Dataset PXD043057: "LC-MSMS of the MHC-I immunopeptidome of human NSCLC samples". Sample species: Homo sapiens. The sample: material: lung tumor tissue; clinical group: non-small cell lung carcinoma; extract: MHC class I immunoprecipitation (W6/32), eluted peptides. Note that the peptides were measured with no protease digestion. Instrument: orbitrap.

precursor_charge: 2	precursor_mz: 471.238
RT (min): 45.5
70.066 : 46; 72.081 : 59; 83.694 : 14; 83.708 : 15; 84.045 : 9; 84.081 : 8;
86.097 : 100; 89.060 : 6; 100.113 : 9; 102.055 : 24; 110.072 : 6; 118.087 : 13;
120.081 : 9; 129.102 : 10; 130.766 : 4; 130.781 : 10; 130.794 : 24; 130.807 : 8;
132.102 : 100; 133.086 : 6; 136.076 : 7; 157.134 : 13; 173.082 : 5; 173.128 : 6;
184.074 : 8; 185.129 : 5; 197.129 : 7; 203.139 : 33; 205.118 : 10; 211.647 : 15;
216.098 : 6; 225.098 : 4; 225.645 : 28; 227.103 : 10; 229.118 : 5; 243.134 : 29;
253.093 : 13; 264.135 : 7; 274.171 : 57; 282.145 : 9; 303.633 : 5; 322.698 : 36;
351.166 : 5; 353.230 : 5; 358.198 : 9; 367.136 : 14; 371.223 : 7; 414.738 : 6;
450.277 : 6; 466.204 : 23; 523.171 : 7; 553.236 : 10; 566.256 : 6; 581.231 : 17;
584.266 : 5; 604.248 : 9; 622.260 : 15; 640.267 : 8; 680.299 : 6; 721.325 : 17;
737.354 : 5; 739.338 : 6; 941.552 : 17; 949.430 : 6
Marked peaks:
72.081: imm(V)
86.097: imm(L/I)
110.072: imm(H)
132.102: y(1)
185.129: y(2)-18
203.139: y(2)
225.098: a(2)
253.093: b(2)
367.136: b(3)
466.204: b(4)
553.236: b(5)
622.260: b(6)-18
640.267: b(6)
721.325: b(7)-18
739.338: b(7)
Leading candidate: DHNVSSVAI
Estimated confidence: confident
Modified residues: none
Matched intensity: 41%
Cleavages seen: 7 of 8
Protein match: Platelet-activating factor acetylhydrolase IB subunit beta (PAFAH1B1, P43034)
Precursor neutral mass: 940.461 Da
Order not fixed by the main ion series: D1-H2